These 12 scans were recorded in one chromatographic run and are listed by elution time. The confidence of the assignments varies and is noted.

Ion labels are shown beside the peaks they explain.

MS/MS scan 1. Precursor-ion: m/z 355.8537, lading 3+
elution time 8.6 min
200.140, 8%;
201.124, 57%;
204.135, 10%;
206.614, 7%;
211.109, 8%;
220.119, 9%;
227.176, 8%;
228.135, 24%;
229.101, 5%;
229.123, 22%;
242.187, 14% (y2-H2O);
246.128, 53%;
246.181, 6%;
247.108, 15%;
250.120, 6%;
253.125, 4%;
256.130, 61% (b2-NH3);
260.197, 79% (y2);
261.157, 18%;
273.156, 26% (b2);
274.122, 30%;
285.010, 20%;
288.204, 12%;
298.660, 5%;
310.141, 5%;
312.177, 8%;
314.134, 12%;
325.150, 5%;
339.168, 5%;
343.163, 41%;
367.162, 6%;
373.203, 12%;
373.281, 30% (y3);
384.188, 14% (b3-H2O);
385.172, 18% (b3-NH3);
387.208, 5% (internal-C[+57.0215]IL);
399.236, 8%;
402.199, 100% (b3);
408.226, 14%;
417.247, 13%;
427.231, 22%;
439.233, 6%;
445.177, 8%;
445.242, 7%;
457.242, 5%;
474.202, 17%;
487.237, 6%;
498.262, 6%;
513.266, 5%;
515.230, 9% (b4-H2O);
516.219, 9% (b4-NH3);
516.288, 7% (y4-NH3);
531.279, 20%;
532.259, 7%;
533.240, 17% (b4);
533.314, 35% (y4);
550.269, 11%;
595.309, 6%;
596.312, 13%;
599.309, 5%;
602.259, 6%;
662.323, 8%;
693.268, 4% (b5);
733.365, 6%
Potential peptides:
1) SK[+57.0215]EMC[+57.0215]ILK	0.40
2) [+57.0215]-SKEMC[+57.0215]ILK	0.30
Localization is not certain.

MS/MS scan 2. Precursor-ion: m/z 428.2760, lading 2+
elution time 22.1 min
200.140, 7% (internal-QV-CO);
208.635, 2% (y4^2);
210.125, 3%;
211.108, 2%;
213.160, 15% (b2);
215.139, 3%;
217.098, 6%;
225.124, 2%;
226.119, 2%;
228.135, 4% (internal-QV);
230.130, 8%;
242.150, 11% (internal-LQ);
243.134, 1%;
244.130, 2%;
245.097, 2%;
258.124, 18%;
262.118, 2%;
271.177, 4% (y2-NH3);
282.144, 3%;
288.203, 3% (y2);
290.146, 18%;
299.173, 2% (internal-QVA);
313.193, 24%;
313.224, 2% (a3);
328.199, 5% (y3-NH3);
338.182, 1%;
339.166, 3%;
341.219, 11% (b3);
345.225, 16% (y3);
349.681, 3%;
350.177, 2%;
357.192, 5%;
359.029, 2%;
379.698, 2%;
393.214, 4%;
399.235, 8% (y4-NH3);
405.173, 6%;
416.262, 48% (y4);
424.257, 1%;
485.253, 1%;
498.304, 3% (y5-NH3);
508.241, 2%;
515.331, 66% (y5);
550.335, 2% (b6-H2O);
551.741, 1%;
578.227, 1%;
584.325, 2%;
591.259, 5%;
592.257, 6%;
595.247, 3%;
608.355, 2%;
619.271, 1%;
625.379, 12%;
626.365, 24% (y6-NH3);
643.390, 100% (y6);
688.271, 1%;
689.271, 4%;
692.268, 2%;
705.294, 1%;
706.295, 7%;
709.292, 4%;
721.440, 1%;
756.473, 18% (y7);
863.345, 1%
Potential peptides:
1) VLQVAGLR	0.99

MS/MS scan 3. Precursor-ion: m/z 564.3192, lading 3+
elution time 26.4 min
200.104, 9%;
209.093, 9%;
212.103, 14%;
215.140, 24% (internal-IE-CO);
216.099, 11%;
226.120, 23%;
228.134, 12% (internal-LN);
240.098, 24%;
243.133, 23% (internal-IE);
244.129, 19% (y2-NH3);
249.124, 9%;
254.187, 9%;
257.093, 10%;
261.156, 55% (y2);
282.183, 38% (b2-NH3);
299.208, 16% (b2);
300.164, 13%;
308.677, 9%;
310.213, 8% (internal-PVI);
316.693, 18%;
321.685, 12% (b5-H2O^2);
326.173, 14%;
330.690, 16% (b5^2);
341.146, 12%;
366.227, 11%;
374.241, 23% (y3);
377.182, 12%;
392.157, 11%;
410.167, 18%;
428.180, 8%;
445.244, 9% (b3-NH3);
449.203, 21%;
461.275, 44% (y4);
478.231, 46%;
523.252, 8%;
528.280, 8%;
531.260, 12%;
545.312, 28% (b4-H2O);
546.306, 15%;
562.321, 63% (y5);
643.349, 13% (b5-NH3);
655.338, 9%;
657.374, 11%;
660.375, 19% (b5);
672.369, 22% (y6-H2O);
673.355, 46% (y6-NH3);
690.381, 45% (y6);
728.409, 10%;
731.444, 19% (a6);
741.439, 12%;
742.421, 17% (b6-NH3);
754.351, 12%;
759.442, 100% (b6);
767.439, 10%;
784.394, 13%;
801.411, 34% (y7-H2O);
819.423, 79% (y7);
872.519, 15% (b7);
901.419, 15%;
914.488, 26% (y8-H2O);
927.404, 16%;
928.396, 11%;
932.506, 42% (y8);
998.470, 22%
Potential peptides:
1) LK[+57.0215]YTPVIEQTSLNK	0.50
2) [+57.0215]-LKYTPVIEQTSLNK	0.20
Localization is not certain.

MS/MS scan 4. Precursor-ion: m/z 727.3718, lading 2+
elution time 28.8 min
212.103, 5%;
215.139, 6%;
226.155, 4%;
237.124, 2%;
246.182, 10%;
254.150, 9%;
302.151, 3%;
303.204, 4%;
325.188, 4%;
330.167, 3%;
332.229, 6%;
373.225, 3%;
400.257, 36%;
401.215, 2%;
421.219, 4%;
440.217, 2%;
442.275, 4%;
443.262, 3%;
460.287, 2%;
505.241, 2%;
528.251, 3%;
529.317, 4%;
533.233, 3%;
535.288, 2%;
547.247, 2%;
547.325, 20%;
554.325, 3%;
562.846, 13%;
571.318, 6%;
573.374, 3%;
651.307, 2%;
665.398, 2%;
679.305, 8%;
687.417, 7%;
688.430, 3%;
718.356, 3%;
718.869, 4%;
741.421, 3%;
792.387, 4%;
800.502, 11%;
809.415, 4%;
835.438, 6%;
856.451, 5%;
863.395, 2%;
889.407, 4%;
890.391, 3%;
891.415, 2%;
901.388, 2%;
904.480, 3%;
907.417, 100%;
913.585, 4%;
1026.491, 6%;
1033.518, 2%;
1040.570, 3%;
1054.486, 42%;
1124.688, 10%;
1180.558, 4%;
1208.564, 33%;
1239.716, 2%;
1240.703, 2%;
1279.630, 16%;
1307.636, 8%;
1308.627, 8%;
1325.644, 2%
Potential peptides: no peptide assigned

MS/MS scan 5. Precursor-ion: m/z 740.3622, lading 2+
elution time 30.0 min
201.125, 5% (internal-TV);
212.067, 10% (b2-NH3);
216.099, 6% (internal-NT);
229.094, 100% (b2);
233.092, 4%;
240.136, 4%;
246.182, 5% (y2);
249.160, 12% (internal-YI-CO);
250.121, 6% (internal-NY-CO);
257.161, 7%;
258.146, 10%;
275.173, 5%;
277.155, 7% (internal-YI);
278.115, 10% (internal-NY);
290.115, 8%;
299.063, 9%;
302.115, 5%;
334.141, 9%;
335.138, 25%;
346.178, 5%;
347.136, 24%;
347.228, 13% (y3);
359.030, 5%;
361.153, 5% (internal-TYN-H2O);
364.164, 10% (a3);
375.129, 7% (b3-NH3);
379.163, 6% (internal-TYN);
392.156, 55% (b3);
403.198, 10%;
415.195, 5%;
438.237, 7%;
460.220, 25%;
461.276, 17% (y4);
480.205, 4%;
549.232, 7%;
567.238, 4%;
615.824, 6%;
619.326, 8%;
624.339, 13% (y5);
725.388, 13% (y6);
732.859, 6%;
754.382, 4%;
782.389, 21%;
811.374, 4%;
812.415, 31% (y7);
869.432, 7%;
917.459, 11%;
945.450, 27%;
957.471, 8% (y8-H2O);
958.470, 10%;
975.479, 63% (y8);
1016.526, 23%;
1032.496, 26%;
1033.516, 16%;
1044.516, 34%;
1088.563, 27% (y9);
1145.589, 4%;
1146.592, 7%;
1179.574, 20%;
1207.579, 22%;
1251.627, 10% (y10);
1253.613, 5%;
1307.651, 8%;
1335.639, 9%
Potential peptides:
1) [+57.0215]-GNYIYSTYNTVK	0.75

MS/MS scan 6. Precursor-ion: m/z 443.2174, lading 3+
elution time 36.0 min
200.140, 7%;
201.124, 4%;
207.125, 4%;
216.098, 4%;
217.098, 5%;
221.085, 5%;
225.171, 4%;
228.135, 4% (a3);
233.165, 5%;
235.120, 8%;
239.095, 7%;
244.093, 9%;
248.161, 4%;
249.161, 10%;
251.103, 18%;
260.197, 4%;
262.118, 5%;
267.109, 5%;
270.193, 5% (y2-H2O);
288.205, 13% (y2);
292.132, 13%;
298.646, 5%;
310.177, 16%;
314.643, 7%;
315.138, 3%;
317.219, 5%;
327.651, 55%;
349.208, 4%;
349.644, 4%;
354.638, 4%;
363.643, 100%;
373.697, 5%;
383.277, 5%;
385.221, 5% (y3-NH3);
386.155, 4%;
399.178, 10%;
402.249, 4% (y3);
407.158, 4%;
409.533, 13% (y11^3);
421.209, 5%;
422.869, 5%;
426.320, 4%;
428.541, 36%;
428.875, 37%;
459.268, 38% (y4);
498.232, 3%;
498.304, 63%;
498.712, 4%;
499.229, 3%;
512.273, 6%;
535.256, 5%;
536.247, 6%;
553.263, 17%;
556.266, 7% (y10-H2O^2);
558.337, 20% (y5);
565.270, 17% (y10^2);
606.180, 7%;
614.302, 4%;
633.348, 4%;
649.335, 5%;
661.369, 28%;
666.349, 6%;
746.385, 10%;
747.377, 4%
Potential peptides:
1) TPGVYVDVGNLR and a calcium ion in place of two protons (+37.947 Da), position not fixed by the fragments	0.40

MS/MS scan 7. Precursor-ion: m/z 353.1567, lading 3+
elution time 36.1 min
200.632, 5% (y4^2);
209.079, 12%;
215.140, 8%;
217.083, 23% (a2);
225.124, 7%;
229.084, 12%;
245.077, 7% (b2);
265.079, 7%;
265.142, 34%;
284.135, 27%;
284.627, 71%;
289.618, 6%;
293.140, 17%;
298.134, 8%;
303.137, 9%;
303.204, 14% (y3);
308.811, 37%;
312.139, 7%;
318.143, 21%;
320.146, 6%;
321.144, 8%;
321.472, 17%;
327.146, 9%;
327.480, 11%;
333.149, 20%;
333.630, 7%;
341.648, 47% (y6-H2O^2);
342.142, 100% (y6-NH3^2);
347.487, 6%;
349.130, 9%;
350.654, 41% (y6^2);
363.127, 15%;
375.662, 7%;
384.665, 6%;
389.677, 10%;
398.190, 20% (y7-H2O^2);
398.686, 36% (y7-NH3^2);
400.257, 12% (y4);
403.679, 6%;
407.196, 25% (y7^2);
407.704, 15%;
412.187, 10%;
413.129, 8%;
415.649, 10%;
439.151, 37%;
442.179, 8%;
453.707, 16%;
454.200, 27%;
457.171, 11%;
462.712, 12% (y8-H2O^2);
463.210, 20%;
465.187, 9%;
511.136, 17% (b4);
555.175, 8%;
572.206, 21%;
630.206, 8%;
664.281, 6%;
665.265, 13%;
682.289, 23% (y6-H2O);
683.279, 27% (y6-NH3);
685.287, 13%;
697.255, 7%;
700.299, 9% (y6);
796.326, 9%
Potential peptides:
1) DELDFPGVK and a calcium ion in place of two protons (+37.947 Da), position not fixed by the fragments	0.90

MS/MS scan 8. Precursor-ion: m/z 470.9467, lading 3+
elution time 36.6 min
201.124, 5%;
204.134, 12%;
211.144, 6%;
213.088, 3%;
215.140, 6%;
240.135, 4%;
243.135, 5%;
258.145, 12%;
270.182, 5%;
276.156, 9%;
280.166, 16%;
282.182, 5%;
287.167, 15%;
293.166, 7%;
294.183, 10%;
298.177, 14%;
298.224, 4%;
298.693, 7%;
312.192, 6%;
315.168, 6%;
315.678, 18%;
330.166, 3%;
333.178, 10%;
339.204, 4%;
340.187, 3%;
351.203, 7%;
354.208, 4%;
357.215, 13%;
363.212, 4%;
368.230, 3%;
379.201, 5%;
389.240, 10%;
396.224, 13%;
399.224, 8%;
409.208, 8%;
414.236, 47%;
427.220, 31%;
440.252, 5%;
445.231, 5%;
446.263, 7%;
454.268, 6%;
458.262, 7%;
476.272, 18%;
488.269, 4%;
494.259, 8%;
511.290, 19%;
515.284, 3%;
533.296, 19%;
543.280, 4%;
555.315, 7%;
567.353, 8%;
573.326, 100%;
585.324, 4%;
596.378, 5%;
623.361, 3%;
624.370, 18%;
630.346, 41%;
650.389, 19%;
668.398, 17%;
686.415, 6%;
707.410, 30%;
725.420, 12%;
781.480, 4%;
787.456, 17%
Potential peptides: no reliable match

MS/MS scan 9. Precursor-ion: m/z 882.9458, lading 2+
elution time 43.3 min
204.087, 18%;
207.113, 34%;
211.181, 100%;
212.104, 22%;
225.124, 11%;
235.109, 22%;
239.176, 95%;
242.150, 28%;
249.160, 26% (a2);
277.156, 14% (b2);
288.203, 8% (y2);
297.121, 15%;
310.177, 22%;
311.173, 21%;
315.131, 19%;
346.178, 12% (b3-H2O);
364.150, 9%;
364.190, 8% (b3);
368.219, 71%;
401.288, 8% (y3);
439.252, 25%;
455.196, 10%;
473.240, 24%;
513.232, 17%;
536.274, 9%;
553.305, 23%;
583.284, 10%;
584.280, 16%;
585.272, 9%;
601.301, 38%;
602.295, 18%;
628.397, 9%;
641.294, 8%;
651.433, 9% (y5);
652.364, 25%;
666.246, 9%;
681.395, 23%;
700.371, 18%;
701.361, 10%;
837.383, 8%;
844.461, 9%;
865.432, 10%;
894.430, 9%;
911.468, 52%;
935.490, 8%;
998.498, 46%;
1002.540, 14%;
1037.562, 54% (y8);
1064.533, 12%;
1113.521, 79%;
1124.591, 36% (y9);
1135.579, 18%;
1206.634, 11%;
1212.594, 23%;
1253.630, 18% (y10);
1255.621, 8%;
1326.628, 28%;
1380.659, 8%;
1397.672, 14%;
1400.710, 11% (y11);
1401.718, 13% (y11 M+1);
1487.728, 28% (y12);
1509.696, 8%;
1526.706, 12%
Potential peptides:
1) IYSFESPC[+57.0215]EHILLR as its M+1 isotope	0.99

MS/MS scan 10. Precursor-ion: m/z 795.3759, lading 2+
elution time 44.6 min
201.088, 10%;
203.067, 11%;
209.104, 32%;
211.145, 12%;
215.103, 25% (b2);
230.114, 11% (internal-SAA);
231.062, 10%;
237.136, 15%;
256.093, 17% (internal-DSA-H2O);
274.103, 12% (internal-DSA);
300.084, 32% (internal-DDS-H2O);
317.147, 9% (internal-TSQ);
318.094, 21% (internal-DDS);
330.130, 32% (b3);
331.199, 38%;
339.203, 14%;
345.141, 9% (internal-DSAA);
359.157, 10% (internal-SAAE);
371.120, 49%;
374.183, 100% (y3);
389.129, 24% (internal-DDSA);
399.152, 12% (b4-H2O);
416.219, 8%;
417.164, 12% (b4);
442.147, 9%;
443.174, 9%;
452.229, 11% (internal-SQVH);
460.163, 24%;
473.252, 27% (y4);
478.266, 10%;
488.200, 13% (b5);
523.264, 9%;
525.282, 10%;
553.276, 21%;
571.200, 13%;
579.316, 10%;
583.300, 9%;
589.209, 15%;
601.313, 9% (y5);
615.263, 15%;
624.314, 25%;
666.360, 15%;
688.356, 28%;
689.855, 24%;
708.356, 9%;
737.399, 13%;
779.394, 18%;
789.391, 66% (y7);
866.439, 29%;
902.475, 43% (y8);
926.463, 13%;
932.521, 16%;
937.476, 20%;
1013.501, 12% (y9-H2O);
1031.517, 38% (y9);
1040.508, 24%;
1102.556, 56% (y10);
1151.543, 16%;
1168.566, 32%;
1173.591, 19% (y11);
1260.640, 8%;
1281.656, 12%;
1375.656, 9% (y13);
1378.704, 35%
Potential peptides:
1) VDDSAAEITSQVHAF	0.99

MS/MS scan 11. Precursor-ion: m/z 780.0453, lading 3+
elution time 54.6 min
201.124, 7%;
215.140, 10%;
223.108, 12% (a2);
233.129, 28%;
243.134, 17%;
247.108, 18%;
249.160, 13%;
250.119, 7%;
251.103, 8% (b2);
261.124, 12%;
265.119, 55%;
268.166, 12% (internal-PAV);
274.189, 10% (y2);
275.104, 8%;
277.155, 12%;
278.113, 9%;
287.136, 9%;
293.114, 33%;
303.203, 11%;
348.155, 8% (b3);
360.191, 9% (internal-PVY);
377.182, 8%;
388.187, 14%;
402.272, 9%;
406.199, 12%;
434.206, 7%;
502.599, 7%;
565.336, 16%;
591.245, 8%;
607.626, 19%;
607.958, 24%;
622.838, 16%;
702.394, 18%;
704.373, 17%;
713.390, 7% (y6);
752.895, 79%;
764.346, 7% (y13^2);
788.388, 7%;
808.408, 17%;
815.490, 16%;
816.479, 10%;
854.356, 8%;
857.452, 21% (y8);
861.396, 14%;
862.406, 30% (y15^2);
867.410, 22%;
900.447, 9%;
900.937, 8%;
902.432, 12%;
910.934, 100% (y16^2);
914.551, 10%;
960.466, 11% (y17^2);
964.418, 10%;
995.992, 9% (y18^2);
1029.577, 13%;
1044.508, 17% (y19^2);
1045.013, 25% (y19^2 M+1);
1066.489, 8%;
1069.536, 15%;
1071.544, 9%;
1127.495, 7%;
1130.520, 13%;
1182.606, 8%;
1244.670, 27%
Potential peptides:
1) YSPAVPPVYSWPDGSPQVDRV with a sodium ion in place of a proton (+21.982 Da); the site is not settled	0.40

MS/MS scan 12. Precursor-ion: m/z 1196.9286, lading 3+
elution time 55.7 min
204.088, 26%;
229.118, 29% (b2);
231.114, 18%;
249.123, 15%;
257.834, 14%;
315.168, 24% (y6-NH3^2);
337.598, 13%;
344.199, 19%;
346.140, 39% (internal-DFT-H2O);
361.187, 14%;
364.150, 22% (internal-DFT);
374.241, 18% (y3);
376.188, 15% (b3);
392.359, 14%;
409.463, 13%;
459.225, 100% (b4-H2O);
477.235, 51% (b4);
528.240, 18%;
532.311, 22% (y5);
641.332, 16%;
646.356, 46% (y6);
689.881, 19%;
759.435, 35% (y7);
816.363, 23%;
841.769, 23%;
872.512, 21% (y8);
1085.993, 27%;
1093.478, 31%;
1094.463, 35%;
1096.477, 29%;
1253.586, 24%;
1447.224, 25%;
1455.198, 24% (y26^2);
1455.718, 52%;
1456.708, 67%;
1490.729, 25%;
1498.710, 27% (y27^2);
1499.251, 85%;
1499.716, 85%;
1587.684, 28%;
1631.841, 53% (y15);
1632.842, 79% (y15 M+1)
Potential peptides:
1) IDFTISPTTC[+57.0215]QLDNYGKPTSTNC[+57.0215]VILNSANIK as its M+3 isotope	0.75
2) IDFTISPTTC[+57.0215]QLDN[+0.9840]YGKPTSTNC[+57.0215]VILNSANIK as its M+2 isotope	0.10
Deamidation and a 13C precursor both add about 1 Da.

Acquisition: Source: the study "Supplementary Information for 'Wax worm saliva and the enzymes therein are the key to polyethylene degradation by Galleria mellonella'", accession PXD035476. The sample material stems from Galleria mellonella. Sample conditions: material: saliva; time: larva; medium: beeswax. The proteins were cleaved with trypsin. These spectra were measured on Q Exactive HF.